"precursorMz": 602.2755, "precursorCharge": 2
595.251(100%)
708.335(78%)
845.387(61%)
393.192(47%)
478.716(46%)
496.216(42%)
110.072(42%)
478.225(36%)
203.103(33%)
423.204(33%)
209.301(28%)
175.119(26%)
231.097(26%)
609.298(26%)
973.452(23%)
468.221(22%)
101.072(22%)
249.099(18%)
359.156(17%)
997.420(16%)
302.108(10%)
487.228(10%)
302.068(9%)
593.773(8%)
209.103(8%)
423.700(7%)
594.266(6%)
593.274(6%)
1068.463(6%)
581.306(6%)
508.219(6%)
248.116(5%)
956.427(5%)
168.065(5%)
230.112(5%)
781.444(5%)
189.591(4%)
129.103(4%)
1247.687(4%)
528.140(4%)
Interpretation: TEQHISDSMR (high)
PTMs: none
Chemical formula: C47H78N16O19S
Intensity explained: 83%
From protein: CTP synthase (pyrG, A0A3S6QNI2)
Residues: 213-222
Organism: Liquorilactobacillus hordei
Ion assignments: 175.12: y1; 393.19: y3; 508.22: y4; 595.25: y5; 708.34: y6; 845.39: y7; 423.20: y7++; 973.45: y8; 487.23: y8++; 231.10: b2; 359.16: b3; 496.22: b4; 609.30: b5; 956.43: y8-NH3; 478.23: y8-H2O++; 478.72: y8-NH3++; 203.10: a2; 468.22: a4; 581.31: a5; 593.27: precursor-H2O++; 101.07: imm(Q); 110.07: imm(H); 593.77: precursor-H2O++ M+1

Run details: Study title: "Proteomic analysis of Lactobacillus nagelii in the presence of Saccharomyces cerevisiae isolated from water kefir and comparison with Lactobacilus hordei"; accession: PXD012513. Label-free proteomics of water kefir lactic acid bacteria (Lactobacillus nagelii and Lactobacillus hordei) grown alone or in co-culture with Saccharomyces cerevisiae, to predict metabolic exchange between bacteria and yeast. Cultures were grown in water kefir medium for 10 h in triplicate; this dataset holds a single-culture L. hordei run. Sample details: organism: Liquorilactobacillus hordei; strain: TMW 1.1822; material: whole culture cells; treatment: none (single culture); time: 10 hour; medium: water kefir medium. Digest: trypsin. Spectra were recorded on Q Exactive HF using HCD fragmentation.